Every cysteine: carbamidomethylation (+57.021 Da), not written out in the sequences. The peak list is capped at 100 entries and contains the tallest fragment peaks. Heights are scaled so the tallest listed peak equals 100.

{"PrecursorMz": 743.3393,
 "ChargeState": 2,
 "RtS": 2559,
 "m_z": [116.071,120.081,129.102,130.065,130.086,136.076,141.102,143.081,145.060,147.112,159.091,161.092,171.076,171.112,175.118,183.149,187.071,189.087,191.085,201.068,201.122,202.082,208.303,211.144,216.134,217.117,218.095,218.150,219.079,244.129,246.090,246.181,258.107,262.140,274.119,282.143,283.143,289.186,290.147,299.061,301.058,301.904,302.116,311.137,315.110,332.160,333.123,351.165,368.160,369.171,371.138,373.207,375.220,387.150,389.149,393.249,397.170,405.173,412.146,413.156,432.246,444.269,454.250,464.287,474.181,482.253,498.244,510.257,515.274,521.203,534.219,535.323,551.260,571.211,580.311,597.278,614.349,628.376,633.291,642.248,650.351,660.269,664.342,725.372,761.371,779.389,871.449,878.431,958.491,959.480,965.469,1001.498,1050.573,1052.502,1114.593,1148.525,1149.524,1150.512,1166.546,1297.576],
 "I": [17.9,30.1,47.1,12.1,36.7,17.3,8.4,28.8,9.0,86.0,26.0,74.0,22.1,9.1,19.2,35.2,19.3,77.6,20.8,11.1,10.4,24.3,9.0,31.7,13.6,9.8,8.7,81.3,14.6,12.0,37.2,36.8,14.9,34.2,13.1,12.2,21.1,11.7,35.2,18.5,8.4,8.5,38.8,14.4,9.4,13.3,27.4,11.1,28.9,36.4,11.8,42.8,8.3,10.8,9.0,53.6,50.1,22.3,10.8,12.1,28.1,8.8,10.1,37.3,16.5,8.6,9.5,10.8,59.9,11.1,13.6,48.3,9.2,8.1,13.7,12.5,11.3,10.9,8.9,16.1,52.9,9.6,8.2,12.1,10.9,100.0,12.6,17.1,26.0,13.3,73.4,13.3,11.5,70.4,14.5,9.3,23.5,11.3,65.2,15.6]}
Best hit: TSMNSWEDAAFVK, probability 99%
Modifications: none | Molecular formula: C65H96N16O22S | Bonds covered: 11 of 12 | Observed mass: 1484.664 Da
Annotated peaks: y7 779.389; y1 147.112; b2 189.087; a2 161.092; y8 965.469; y9 1052.502; y10 1166.546; y3 393.249; y6 650.351; y5 535.323; y1-H2O 129.102; b3-H2O 302.116; y4 464.287; int(MN) 246.090; y2 246.181; y1-NH3 130.086; int(AAF) 290.147; immonium F 120.081; int(AA) 143.081; int(SMN) 333.123; immonium W 159.091; int(NS) 202.082; y10-NH3 1149.524; int(DAAF) 405.173; b2-H2O 171.076; int(SM-CO) 191.085; int(DA) 187.071; y11 1297.576; int(DAA) 258.107; int(SM) 219.079; int(SW) 274.119; int(SM-H2O) 201.068; b5 521.203; int(EDAA) 387.150; int(SMN-H2O) 315.110; int(MN-CO) 218.095

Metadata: Protease used: trypsin. Instrument used: Q Exactive. Fragmentation used: HCD.